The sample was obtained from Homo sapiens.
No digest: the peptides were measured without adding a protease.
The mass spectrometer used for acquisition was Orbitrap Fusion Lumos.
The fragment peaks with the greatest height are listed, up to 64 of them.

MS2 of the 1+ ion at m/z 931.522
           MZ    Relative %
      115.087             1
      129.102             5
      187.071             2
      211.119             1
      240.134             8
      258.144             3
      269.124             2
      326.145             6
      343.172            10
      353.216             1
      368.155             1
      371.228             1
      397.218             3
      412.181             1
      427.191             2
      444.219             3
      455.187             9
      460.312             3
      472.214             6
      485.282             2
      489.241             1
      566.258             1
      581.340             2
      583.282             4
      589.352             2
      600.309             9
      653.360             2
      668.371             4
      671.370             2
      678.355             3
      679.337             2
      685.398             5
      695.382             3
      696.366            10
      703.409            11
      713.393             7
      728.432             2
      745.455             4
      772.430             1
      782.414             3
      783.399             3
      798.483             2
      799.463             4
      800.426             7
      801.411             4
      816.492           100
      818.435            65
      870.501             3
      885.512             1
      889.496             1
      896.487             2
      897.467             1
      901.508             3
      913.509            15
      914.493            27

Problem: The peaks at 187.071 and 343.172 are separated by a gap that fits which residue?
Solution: Here the gap is 156.101, a match for arginine (R) with its residue mass of 156.101.

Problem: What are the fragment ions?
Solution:
b2: 187.071
int. EK-H2O: 240.134
int. EK: 258.144
b3: 343.172
int. EKI-H2O: 353.216
int. EKI: 371.228
a4: 444.219
b4-NH3: 455.187
y4: 460.312
b4: 472.214
int. AREK: 485.282
b5-NH3: 583.282
y5: 589.352
b5: 600.309
a6: 685.398
b6-H2O: 695.382
b6-NH3: 696.366
b6: 713.393
y6-NH3: 728.432
y6: 745.455
a7: 772.430
b7-H2O: 782.414
b7-NH3: 783.399
y7-H2O: 798.483
y7-NH3: 799.463
b7: 800.426
y7: 816.492
parent-H2O: 913.509
parent-NH3: 914.493

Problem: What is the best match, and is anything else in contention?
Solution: DAREKISL, probability 0.99

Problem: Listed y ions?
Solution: y4, y5, y6 and y7.

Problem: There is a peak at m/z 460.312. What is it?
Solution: The identity of the m/z 460.312 peak is y4: the last 4 residues (KISL), charge 1+.